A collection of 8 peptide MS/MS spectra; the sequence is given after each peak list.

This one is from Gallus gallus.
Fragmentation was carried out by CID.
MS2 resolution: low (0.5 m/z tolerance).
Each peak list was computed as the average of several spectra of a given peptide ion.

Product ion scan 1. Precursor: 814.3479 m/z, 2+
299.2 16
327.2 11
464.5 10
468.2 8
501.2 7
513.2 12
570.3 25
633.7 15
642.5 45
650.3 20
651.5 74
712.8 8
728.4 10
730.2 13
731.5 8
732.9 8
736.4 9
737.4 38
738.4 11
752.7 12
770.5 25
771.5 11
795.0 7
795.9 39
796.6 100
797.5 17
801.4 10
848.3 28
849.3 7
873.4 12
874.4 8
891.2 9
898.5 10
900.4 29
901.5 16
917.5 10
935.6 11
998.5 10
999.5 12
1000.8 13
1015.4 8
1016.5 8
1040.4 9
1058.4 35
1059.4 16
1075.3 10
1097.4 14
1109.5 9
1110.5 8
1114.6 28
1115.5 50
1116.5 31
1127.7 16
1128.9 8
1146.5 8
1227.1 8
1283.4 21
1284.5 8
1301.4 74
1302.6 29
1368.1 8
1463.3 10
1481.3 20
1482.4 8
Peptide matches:
* YYWGGTYSWDMAK - 99%
Source protein: Fibrinogen beta chain (FGB, Q02020); Position in protein: 419-431
Peak annotations:
299.2 16 a2+
327.2 11 b2+
464.5 10 ?
468.2 8 ?
501.2 7 y8++
513.2 12 b3+
570.3 25 b4+
633.7 15 ?
642.5 45 y11-H2O++
650.3 20 y5+
651.5 74 y11++
712.8 8 ?
728.4 10 b6+
730.2 13 ?
731.5 8 ?
732.9 8 y12++
736.4 9 ?
737.4 38 y6+
738.4 11 y6+ isotope
752.7 12 ?
770.5 25 ?
771.5 11 ?
795.0 7 ?
795.9 39 ?
796.6 100 ?
797.5 17 ?
801.4 10 ?
848.3 28 ?
849.3 7 ?
873.4 12 b7-H2O+
874.4 8 b7-H2O+ isotope
891.2 9 b7+
898.5 10 ?
900.4 29 y7+
901.5 16 y7+ isotope
917.5 10 ?
935.6 11 ?
998.5 10 ?
999.5 12 ?
1000.8 13 ?
1015.4 8 ?
1016.5 8 ?
1040.4 9 y9-H2O+
1058.4 35 y9+
1059.4 16 y9+ isotope
1075.3 10 ?
1097.4 14 y10-H2O+
1109.5 9 ?
1110.5 8 ?
1114.6 28 ?
1115.5 50 y10+
1116.5 31 y10+ isotope
1127.7 16 ?
1128.9 8 ?
1146.5 8 b9-H2O+
1227.1 8 ?
1283.4 21 ?
1284.5 8 ?
1301.4 74 y11+
1302.6 29 y11+ isotope
1368.1 8 ?
1463.3 10 ?
1481.3 20 ?
1482.4 8 ?

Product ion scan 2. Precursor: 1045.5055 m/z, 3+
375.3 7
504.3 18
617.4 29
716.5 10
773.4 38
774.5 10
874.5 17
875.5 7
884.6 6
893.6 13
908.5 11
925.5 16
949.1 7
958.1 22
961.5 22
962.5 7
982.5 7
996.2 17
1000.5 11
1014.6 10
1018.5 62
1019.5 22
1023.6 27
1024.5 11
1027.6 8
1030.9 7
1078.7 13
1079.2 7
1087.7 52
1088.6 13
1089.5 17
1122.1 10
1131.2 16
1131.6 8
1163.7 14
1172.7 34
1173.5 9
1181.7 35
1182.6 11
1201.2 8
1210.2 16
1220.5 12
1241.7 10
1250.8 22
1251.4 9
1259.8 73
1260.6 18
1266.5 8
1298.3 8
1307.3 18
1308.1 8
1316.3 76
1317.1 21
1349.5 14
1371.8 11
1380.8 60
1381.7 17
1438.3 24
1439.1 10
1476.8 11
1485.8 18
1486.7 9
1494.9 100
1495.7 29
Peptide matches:
* ISQAVHGAFMELSEDGIEMAGSTGVIEDIK - 99%
Source protein: Ovalbumin-related protein X (SERPINB14C, P01013); Position in protein: 168-197
Peak annotations:
375.3 7 y3+
504.3 18 y4+
617.4 29 y5+
716.5 10 y6+
773.4 38 y7+
774.5 10 y7+ isotope
874.5 17 y8+
875.5 7 y8+ isotope
884.6 6 b17-H2O++
893.6 13 b17++
908.5 11 ?
925.5 16 ?
949.1 7 b18-H2O++
958.1 22 b18++
961.5 22 y9+
962.5 7 y9+ isotope
982.5 7 y19++
996.2 17 ?
1000.5 11 y10-H2O+
1014.6 10 b19-H2O++
1018.5 62 y10+
1019.5 22 y10+ isotope
1023.6 27 b19++
1024.5 11 ?
1027.6 8 ?
1030.9 7 ?
1078.7 13 b21-H2O++
1079.2 7 ?
1087.7 52 b21++
1088.6 13 ?
1089.5 17 y11+
1122.1 10 b22-H2O++
1131.2 16 b22++
1131.6 8 ?
1163.7 14 ?
1172.7 34 b23-H2O++
1173.5 9 ?
1181.7 35 b23++
1182.6 11 ?
1201.2 8 b24-H2O++
1210.2 16 b24++
1220.5 12 y12+
1241.7 10 ?
1250.8 22 ?
1251.4 9 ?
1259.8 73 b25++
1260.6 18 ?
1266.5 8 ?
1298.3 8 ?
1307.3 18 b26-H2O++
1308.1 8 ?
1316.3 76 b26++
1317.1 21 ?
1349.5 14 y13+
1371.8 11 b27-H2O++ or b13+
1380.8 60 b27++
1381.7 17 ?
1438.3 24 b28++
1439.1 10 ?
1476.8 11 ?
1485.8 18 b29-H2O++
1486.7 9 ?
1494.9 100 b29++
1495.7 29 ?

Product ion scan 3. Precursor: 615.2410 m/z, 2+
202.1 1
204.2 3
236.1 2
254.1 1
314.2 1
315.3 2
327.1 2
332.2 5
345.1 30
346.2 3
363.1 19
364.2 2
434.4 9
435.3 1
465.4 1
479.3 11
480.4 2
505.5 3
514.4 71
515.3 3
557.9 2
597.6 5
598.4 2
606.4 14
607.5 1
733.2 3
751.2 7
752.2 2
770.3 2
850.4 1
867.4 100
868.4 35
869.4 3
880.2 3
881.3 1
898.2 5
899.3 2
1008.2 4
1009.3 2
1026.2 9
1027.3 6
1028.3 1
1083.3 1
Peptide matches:
* DSC[Carbamidomethyl]PC[Carbamidomethyl]MFQGK - 99%
Source protein: Mucin-5B (MUC5B, Q98UI9); Position in protein: 358-367
Peak annotations:
202.1 1 ?
204.2 3 y2+
236.1 2 ?
254.1 1 ?
314.2 1 y3-H2O+
315.3 2 ?
327.1 2 ?
332.2 5 y3+
345.1 30 b3-H2O+
346.2 3 ?
363.1 19 b3+
364.2 2 b3+ isotope
434.4 9 y7++
435.3 1 ?
465.4 1 ?
479.3 11 y4+
480.4 2 y4+ isotope
505.5 3 ?
514.4 71 y8++
515.3 3 ?
557.9 2 y9++
597.6 5 ?
598.4 2 ?
606.4 14 precursor-H2O++
607.5 1 ?
733.2 3 b6-H2O+
751.2 7 b6+
752.2 2 b6+ isotope
770.3 2 y6+
850.4 1 ?
867.4 100 y7+
868.4 35 y7+ isotope
869.4 3 ?
880.2 3 b7-H2O+
881.3 1 ?
898.2 5 b7+
899.3 2 b7+ isotope
1008.2 4 b8-H2O+
1009.3 2 ?
1026.2 9 b8+
1027.3 6 b8+ isotope
1028.3 1 ?
1083.3 1 ?

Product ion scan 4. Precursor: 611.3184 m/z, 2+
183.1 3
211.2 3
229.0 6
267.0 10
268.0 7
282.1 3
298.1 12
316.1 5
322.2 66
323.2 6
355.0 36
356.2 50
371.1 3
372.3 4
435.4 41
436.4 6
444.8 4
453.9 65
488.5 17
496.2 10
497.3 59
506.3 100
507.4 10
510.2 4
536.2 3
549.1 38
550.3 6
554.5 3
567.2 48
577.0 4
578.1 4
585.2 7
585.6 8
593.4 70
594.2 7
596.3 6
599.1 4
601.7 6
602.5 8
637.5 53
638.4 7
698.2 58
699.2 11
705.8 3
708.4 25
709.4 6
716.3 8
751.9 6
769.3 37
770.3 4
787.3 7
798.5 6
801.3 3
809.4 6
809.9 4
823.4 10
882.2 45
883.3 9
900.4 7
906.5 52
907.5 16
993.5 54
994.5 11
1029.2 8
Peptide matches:
* EVSPTAMAIFR - 99%
Source protein: Extracellular fatty acid-binding protein (EXFABP, P21760); Position in protein: 141-151
Peak annotations:
183.1 3 ?
211.2 3 b2-H2O+
229.0 6 b2+
267.0 10 ?
268.0 7 ?
282.1 3 ?
298.1 12 b3-H2O+
316.1 5 b3+
322.2 66 y2+
323.2 6 ?
355.0 36 y6++
356.2 50 ?
371.1 3 ?
372.3 4 ?
435.4 41 y3+
436.4 6 y3+ isotope
444.8 4 ?
453.9 65 y8++
488.5 17 ?
496.2 10 b5-H2O+
497.3 59 y9++
506.3 100 y4+
507.4 10 y4+ isotope
510.2 4 ?
536.2 3 ?
549.1 38 ?
550.3 6 ?
554.5 3 ?
567.2 48 ?
577.0 4 ?
578.1 4 ?
585.2 7 b6+
585.6 8 ?
593.4 70 ?
594.2 7 ?
596.3 6 ?
599.1 4 ?
601.7 6 ?
602.5 8 precursor-H2O++
637.5 53 y5+
638.4 7 y5+ isotope
698.2 58 ?
699.2 11 ?
705.8 3 ?
708.4 25 y6+
709.4 6 y6+ isotope
716.3 8 b7+
751.9 6 ?
769.3 37 ?
770.3 4 ?
787.3 7 b8+
798.5 6 ?
801.3 3 ?
809.4 6 y7+
809.9 4 ?
823.4 10 ?
882.2 45 ?
883.3 9 ?
900.4 7 b9+
906.5 52 y8+
907.5 16 y8+ isotope
993.5 54 y9+
994.5 11 y9+ isotope
1029.2 8 ?

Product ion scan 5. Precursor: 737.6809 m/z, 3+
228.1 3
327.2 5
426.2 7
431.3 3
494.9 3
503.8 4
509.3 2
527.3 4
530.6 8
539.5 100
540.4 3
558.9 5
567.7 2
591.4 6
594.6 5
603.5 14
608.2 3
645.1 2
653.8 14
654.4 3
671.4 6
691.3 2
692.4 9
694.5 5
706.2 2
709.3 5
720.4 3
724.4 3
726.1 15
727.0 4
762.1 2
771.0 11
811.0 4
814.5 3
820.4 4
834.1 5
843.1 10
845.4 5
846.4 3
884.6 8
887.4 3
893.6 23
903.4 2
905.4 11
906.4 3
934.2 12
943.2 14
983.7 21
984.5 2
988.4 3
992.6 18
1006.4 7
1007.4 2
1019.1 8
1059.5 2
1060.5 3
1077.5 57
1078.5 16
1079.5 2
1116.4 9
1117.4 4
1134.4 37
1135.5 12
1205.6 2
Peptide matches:
* VQVVTGSAYTQPC[Carbamidomethyl]QTC[Carbamidomethyl]QQR - 99%
Source protein: Vitellogenin-1 (VTG1, P87498); Position in protein: 192-210
Peak annotations:
228.1 3 b2+
327.2 5 b3+
426.2 7 b4+
431.3 3 y3+
494.9 3 ?
503.8 4 b10++
509.3 2 b5-H2O+
527.3 4 b5+
530.6 8 ?
539.5 100 y8++
540.4 3 ?
558.9 5 ?
567.7 2 ?
591.4 6 y4+
594.6 5 ?
603.5 14 y9++
608.2 3 ?
645.1 2 ?
653.8 14 y10++
654.4 3 ?
671.4 6 b7+
691.3 2 ?
692.4 9 y5+
694.5 5 ?
706.2 2 ?
709.3 5 ?
720.4 3 ?
724.4 3 b8-H2O+
726.1 15 ?
727.0 4 ?
762.1 2 ?
771.0 11 y12++
811.0 4 b15++
814.5 3 y13++
820.4 4 y6+
834.1 5 ?
843.1 10 y14++
845.4 5 ?
846.4 3 ?
884.6 8 y15-H2O++
887.4 3 b9-H2O+
893.6 23 y15++
903.4 2 ?
905.4 11 b9+
906.4 3 b9+ isotope
934.2 12 y16-H2O++ or y16-NH3++
943.2 14 y16++
983.7 21 y17-H2O++
984.5 2 ?
988.4 3 ?
992.6 18 y17++
1006.4 7 b10+
1007.4 2 b10+ isotope
1019.1 8 b18++
1059.5 2 y8-H2O+
1060.5 3 y8-NH3+
1077.5 57 y8+
1078.5 16 y8+ isotope
1079.5 2 ?
1116.4 9 b11-H2O+
1117.4 4 b11-H2O+ isotope
1134.4 37 b11+
1135.5 12 b11+ isotope
1205.6 2 y9+

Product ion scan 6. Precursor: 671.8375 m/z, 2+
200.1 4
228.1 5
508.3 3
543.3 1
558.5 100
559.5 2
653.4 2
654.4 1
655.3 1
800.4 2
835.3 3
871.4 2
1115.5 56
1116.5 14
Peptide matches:
* NIPFAEYPTYK - 90%
Source protein: Vitellogenin-2 (VTG2, P02845); Position in protein: 695-705
Peak annotations:
200.1 4 a2+
228.1 5 b2+
508.3 3 y4+
543.3 1 b5+
558.5 100 y9++
559.5 2 ?
653.4 2 y5-H2O+
654.4 1 ?
655.3 1 ?
800.4 2 y6+
835.3 3 b7+
871.4 2 y7+
1115.5 56 y9+
1116.5 14 y9+ isotope

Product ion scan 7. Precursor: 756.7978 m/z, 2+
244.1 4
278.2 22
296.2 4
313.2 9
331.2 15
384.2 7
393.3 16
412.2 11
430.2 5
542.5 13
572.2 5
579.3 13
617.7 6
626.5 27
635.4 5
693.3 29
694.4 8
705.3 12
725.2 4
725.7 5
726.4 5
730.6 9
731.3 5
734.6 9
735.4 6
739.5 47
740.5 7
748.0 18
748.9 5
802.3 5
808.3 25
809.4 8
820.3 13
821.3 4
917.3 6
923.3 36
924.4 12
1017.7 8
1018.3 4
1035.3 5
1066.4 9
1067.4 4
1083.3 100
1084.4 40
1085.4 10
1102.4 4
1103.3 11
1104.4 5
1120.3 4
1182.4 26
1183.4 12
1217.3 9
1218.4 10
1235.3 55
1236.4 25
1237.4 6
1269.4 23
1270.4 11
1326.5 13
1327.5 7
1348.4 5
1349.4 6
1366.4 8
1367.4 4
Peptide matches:
* WGSVC[Carbamidomethyl]DDNWDMK - 99%
Peak annotations:
244.1 4 b2+
278.2 22 y2+
296.2 4 ?
313.2 9 b3-H2O+
331.2 15 b3+
384.2 7 ?
393.3 16 y3+
412.2 11 b4-H2O+
430.2 5 b4+
542.5 13 y8++
572.2 5 b5-H2O+
579.3 13 y4+
617.7 6 ?
626.5 27 ?
635.4 5 y10++
693.3 29 y5+
694.4 8 y5+ isotope
705.3 12 b6+
725.2 4 ?
725.7 5 ?
726.4 5 ?
730.6 9 ?
731.3 5 ?
734.6 9 ?
735.4 6 ?
739.5 47 ?
740.5 7 ?
748.0 18 precursor-H2O++
748.9 5 ?
802.3 5 b7-H2O+
808.3 25 y6+
809.4 8 y6+ isotope
820.3 13 b7+
821.3 4 b7+ isotope
917.3 6 b8-NH3+
923.3 36 y7+
924.4 12 y7+ isotope
1017.7 8 ?
1018.3 4 ?
1035.3 5 ?
1066.4 9 y8-NH3+
1067.4 4 y8-NH3+ isotope
1083.3 100 y8+
1084.4 40 y8+ isotope
1085.4 10 ?
1102.4 4 b9-H2O+
1103.3 11 b9-NH3+
1104.4 5 b9-NH3+ isotope
1120.3 4 b9+
1182.4 26 y9+
1183.4 12 y9+ isotope
1217.3 9 b10-H2O+
1218.4 10 b10-NH3+
1235.3 55 b10+
1236.4 25 b10+ isotope
1237.4 6 ?
1269.4 23 y10+
1270.4 11 y10+ isotope
1326.5 13 y11+
1327.5 7 y11+ isotope
1348.4 5 b11-H2O+
1349.4 6 b11-NH3+
1366.4 8 b11+
1367.4 4 b11+ isotope

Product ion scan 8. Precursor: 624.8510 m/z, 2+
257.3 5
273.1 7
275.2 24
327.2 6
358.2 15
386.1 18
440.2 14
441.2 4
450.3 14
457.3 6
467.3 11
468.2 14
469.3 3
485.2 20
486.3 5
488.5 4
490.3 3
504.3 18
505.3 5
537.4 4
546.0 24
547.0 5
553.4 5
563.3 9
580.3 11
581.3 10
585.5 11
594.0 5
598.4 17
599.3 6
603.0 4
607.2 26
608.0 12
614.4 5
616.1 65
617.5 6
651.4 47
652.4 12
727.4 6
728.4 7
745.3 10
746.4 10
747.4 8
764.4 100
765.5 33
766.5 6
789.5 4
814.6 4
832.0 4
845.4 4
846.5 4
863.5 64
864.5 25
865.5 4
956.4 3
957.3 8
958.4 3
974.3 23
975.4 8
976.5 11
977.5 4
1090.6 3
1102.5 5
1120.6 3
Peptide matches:
* GTNLVLFNDKK - 99%
Source protein: Mucin-5B (MUC5B, Q98UI9); Position in protein: 1509-1519
Peak annotations:
257.3 5 y2-H2O+
273.1 7 b3+
275.2 24 y2+
327.2 6 ?
358.2 15 a4+
386.1 18 b4+
440.2 14 ?
441.2 4 ?
450.3 14 ?
457.3 6 a5+
467.3 11 b5-H2O+
468.2 14 b5-NH3+
469.3 3 b5-NH3+ isotope
485.2 20 b5+
486.3 5 ?
488.5 4 ?
490.3 3 ?
504.3 18 y4+
505.3 5 y4+ isotope
537.4 4 ?
546.0 24 y9++
547.0 5 ?
553.4 5 ?
563.3 9 ?
580.3 11 b6-H2O+
581.3 10 ?
585.5 11 ?
594.0 5 ?
598.4 17 b6+
599.3 6 b6+ isotope
603.0 4 ?
607.2 26 ?
608.0 12 ?
614.4 5 ?
616.1 65 precursor-H2O++
617.5 6 ?
651.4 47 y5+
652.4 12 y5+ isotope
727.4 6 b7-H2O+
728.4 7 b7-NH3+
745.3 10 b7+
746.4 10 ?
747.4 8 ?
764.4 100 y6+
765.5 33 y6+ isotope
766.5 6 ?
789.5 4 ?
814.6 4 ?
832.0 4 ?
845.4 4 y7-H2O+
846.5 4 y7-NH3+
863.5 64 y7+
864.5 25 y7+ isotope
865.5 4 ?
956.4 3 b9-H2O+
957.3 8 ?
958.4 3 ?
974.3 23 b9+
975.4 8 b9+ isotope
976.5 11 y8+
977.5 4 y8+ isotope
1090.6 3 y9+
1102.5 5 b10+
1120.6 3 ?